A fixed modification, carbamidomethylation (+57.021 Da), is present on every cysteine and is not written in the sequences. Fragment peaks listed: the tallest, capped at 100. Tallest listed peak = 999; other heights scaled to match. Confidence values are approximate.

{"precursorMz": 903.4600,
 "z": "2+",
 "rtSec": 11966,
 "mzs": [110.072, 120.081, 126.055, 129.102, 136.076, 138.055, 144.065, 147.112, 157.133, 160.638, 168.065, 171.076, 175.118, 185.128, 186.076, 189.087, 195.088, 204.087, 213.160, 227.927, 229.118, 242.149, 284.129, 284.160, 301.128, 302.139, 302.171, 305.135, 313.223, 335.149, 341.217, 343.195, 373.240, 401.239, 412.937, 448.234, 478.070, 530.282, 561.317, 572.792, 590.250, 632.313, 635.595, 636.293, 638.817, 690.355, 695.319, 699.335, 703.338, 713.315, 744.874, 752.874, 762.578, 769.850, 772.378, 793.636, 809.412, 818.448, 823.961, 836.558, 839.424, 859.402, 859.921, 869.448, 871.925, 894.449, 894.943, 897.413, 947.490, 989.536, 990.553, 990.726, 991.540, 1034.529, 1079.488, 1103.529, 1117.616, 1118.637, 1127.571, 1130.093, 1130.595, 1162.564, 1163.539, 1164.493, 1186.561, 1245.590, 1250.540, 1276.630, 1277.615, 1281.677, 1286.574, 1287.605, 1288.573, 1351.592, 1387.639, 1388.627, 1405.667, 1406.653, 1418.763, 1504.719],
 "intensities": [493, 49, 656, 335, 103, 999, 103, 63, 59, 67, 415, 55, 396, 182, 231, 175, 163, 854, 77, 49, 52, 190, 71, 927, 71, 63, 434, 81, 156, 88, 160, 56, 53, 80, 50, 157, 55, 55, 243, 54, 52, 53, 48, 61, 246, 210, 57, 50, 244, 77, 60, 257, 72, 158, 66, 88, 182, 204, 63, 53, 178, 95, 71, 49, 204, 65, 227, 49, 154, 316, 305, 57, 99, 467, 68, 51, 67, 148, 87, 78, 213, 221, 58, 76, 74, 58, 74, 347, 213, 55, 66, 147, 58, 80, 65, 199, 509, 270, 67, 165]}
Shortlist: {"STLVENQSEKELLCR": 0.99}
Formula: C74H128N22O28S; Error: +3.6 ppm; Bonds covered: 12 of 14; From protein: Coiled-coil domain-containing protein 136 (CCDC136, Q96JN2); Organism: Homo sapiens; Measured neutral mass: 1804.905 Da; Residues whose order the peaks leave open: S1-T2, N6-Q7
Assigned peaks: 171.076 b(2)-H2O | 175.118 y(1) | 189.087 b(2) | 284.160 b(3)-H2O | 302.171 b(3) | 335.149 y(2) | 401.239 b(4) | 448.234 y(3) | 530.282 b(5) | 561.317 y(4) | 572.792 y(9)-H2O++ | 638.817 y(10)++ | 690.355 y(5) | 703.338 y(11)++ | 752.874 y(12)++ | 772.378 b(7) | 809.412 y(13)++ | 818.448 y(6) | 859.402 b(8) | 894.449 precursor-H2O++ | 894.943 precursor-NH3++ | 947.490 y(7) | 1034.529 y(8) | 1245.590 b(11) | 1276.630 y(10) | 1387.639 y(11)-H2O | 1388.627 y(11)-NH3 | 1405.667 y(11) | 1504.719 y(12)

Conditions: The sample originates from Homo sapiens. Experimental condition: material: ejaculated spermatozoa. For digestion, trypsin was used. Fragmentation method: HCD.